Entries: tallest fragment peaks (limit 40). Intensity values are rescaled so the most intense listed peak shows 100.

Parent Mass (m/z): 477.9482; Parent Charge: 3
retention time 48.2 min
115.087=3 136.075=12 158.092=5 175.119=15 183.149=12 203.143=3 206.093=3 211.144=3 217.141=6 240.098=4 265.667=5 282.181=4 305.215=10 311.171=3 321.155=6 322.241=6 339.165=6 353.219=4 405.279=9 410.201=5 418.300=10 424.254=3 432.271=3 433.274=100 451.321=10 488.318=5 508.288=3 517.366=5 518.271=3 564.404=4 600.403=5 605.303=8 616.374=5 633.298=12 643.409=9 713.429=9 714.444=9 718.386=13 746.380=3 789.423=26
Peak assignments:
136.075	immonium Y
158.092	y1-NH3+
175.119	y1+
183.149	int(PL-CO)
211.144	int(PL)
282.181	int(PLA)
305.215	whole tag
321.155	y2-NH3+
405.279	a1+
433.274	b1+
508.288	y4+
605.303	y5+
643.409	b3+
714.444	b4+
718.386	y6+
789.423	y7+
Interpretation: (tmtpro)-QPLALN(-nh3)VAYR (prob. 75%)
Observed mass: 1430.823 Da

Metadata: Source organism: Homo sapiens. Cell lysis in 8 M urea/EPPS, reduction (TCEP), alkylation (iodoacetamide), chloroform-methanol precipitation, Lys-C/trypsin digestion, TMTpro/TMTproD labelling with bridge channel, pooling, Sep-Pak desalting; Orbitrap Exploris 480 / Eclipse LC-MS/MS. Sample details: material: cells. Proteins were digested with trypsin. Fragmentation by HCD.